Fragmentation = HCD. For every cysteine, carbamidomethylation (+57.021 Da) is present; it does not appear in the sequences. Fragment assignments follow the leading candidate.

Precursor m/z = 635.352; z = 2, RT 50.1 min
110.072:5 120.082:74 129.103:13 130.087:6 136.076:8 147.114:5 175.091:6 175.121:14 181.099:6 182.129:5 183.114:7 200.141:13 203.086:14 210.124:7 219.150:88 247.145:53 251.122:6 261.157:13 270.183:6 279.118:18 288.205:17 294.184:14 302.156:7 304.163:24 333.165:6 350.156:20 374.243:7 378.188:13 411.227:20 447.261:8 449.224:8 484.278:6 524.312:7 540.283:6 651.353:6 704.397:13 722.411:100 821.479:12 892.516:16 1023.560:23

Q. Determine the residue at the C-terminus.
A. Lysine, symbol K.

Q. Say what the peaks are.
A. 147.114 [y1] | 411.227 [y3] | 524.312 [y4] | 722.411 [y6] | 821.479 [y7] | 892.516 [y8] | 1023.560 [y9] | 247.145 [b2] | 378.188 [b3] | 449.224 [b4] | 129.103 [y1-H2O] | 130.087 [y1-NH3] | 704.397 [y6-H2O] | 219.150 [a2] | 175.091 [internal MA-CO] | 203.086 [internal MA] | 251.122 [internal FM-CO] | 279.118 [internal FM] | 302.156 [internal MAV] | 350.156 [internal FMA] | 120.082 [imm. F] | 136.076 [imm. Y]

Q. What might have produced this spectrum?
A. VFMAVPTIYTK (0.99)

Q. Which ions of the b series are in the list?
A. b2, b3 and b4.

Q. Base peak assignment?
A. The ion y6 accounts for m/z 722.411: the last 6 residues (PTIYTK), charge 1+.

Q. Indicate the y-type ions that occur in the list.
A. y1, y3, y4, y6, y7, y8 and y9.

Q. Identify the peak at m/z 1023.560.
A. m/z 1023.560 is labelled y9, which refers to the last 9 residues (MAVPTIYTK), charge 1+.